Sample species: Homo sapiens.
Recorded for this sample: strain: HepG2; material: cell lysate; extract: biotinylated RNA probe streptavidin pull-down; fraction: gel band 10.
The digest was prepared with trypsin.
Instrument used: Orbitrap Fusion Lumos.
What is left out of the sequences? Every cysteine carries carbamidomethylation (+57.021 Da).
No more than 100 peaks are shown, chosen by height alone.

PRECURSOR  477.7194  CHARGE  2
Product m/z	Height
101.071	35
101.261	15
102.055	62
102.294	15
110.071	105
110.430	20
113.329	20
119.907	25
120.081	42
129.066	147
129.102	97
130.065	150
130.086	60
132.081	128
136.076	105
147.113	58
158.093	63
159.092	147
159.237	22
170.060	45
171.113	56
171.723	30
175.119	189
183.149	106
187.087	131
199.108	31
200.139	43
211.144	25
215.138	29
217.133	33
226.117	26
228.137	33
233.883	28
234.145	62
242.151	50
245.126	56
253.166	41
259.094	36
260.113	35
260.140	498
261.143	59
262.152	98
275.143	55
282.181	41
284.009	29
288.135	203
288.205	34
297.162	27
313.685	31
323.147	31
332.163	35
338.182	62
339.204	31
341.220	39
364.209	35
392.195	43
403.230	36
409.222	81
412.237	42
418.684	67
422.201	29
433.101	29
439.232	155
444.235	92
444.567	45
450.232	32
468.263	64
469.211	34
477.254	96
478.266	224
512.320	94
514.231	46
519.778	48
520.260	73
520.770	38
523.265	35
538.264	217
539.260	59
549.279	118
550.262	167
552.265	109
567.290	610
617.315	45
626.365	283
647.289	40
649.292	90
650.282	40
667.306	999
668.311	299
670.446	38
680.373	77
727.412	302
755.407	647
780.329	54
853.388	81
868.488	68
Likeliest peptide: TWEEFSR (99%)
PTMs: none | Molecular formula: C43H59N11O14 | Monoisotopic mass: 953.4243 Da | Precursor mass error: -0.1 ppm | Cleavages seen: 6 of 6 | Organism: Homo sapiens | Observed mass: 953.424 Da | Residues the ladder does not order: none
Peak assignments: 175.119 [y1] | 262.152 [y2] | 409.222 [y3] | 538.264 [y4] | 667.306 [y5] | 853.388 [y6] | 288.135 [b2] | 780.329 [b6] | 158.093 [y1-17] | 245.126 [y2-17] | 392.195 [y3-17] | 649.292 [y5-18] | 650.282 [y5-17] | 418.684 [y6-17^2] | 260.140 [a2] | 469.211 [prec-17^2] | 102.055 [Imm-E] | 120.081 [Imm-F] | 159.092 [Imm-W] | 261.143 [a2 13C] | 668.311 [y5 13C]